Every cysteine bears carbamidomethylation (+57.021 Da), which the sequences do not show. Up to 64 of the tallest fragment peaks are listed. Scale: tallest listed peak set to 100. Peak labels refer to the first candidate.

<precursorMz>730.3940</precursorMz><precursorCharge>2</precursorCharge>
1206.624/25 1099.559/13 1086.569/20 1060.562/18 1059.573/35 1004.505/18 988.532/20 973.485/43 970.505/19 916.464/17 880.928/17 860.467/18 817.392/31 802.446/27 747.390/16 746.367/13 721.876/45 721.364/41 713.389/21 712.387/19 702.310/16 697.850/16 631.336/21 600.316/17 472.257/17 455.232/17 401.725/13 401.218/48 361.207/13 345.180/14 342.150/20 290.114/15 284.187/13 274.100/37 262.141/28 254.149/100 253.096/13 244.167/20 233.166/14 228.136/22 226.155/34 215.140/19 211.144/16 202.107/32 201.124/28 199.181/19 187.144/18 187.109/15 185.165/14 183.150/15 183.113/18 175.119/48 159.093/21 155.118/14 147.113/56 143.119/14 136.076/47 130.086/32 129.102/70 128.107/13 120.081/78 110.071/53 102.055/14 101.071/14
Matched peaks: 147.11 y1 +K | 262.14 y2 +D | 361.21 y3 +V | 747.39 y6 +KEE | 860.47 y7 +L | 988.53 y8 +Q | 1059.57 y9 +A | 1206.62 y10 +F | 254.15 b2 +[+26.0157]-LN | 401.22 b3 +F | 472.26 b4 +A | 600.32 b5 +Q | 713.39 b6 +L | 1099.56 b9 +KEE | 129.10 y1-H2O | 130.09 y1-NH3 | 970.51 y8-H2O | 455.23 b4-NH3 | 226.16 a2 | 721.88 p-NH3++ | 101.07 Q immonium | 102.06 E immonium | 120.08 F immonium
Peptide: [+26.0157]-LNFAQLKEEVDK
How sure: very likely, 90%
Modified residues: an acetaldehyde adduct on the N-terminus
Error: +1.1 ppm
Intensity explained: 45%
Source protein: Medium-chain acyl-CoA ligase ACSF2, mitochondrial (Acsf2, Q8VCW8)
Residues: 100-111

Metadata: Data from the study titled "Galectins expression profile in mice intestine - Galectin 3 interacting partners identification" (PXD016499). The origin of the sample is Mus musculus. Conditions of this sample: strain: C57BL/6; material: jejunum enterocytes. enzyme=trypsin. MS/MS fragmentation: HCD.